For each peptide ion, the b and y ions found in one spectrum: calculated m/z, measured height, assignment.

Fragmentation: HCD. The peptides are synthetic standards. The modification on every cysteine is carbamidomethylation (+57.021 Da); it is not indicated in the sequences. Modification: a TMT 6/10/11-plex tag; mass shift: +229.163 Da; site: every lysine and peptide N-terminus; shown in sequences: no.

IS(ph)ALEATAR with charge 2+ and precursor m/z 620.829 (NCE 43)
175.1190 = 100% [y1]
246.1561 = 17% [y2]
343.2543 = 38% [b1]
347.2037 = 9% [y3]
418.2408 = 59% [y4]
510.2526 = 3% [b2]
547.2834 = 10% [y5]
660.3675 = 9% [y6]
694.3738 = 7% [b4]
731.4046 = 17% [y7]
823.4164 = 6% [b5]
894.4535 = 2% [b6]

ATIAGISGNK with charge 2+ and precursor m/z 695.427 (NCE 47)
301.2073 = 71% [b1]
376.2757 = 49% [y1]
402.2550 = 100% [b2]
490.3187 = 6% [y2]
515.3391 = 37% [b3]
547.3401 = 13% [y3]
586.3762 = 31% [b4]
634.3721 = 24% [y4]
643.3976 = 40% [b5]
747.4562 = 6% [y5]
756.4817 = 5% [b6]
804.4777 = 10% [y6]
843.5137 = 3% [b7]
875.5148 = 10% [y7]

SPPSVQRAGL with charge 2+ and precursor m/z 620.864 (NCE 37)
132.1019 = 4% [y1]
189.1234 = 6% [y2]
260.1605 = 3% [y3]
317.2022 = 100% [b1]
414.2403 = 11% [y8++]
416.2616 = 4% [y4]
462.7667 = 36% [y9++]
491.2876 = 19% [b7++]
526.8062 = 2% [b8++]
544.3202 = 4% [y5]
555.3169 = 5% [b9++]
598.3398 = 22% [b4]
643.3886 = 3% [y6]
697.4082 = 21% [b5]
730.4206 = 7% [y7]
825.4668 = 7% [b6]
827.4734 = 22% [y8]
924.5261 = 67% [y9]

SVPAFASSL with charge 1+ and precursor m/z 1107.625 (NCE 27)
317.2022 = 16% [b1]
416.2707 = 100% [b2]
513.3234 = 3% [b3]
524.2715 = 3% [y5]
584.3605 = 23% [b4]
692.3614 = 45% [y7]
731.4290 = 30% [b5]
791.4298 = 6% [y8]
802.4661 = 31% [b6]
889.4981 = 18% [b7]
976.5301 = 12% [b8]

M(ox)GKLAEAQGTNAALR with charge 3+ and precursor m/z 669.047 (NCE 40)
175.1190 = 100% [y1]
288.2030 = 8% [y2]
359.2401 = 10% [y3]
377.2056 = 4% [b1]
396.2461 = 4% [b3++]
430.2773 = 14% [y4]
452.7881 = 4% [b4++]
488.3067 = 8% [b5++]
544.3202 = 11% [y5]
552.8280 = 12% [b6++]
588.3466 = 9% [b7++]
645.3679 = 11% [y6]
652.3759 = 6% [b8++]
680.8866 = 5% [b9++]
702.3893 = 36% [y7]
731.4104 = 5% [b10++]
786.4570 = 14% [y13++]
788.4319 = 9% [b11++]
814.9677 = 60% [y14++]
823.9504 = 2% [b12++]
830.4479 = 25% [y8]
901.4850 = 56% [y9]
1030.5276 = 26% [y10]
1101.5647 = 36% [y11]
1214.6488 = 24% [y12]